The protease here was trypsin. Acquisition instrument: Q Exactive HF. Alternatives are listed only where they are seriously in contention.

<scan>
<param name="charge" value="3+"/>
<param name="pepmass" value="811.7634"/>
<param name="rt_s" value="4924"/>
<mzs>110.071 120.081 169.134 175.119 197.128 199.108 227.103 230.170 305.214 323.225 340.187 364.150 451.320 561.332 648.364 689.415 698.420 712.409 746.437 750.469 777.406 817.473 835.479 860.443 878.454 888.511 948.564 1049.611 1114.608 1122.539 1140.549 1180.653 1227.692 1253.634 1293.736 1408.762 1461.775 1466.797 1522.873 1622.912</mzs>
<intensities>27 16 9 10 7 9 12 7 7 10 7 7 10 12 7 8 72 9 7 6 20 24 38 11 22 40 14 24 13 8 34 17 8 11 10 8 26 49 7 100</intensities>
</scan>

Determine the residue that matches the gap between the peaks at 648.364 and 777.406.
gap=129.042; residue=glutamate (E); residue mass=129.043

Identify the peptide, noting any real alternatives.
[+304.2071]-AGQSETFDLMTLHPIEIAR, probability 99%

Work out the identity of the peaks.
698.420 -> y6 | 835.479 -> y7 | 1140.549 -> b8 | 110.071 -> H immonium | 817.473 -> y7-H2O | 1049.611 -> y9 | 878.454 -> b6 | 777.406 -> b5 | 1180.653 -> y10 | 120.081 -> F immonium | 948.564 -> y8 | 561.332 -> b3 | 1253.634 -> b9 | 860.443 -> b6-H2O | 175.119 -> y1 | 1293.736 -> y11 | 1122.539 -> b8-H2O | 1408.762 -> y12 | 648.364 -> b4 | 340.187 -> internal-PIE | 305.214 -> intact tag | 364.150 -> internal-TFD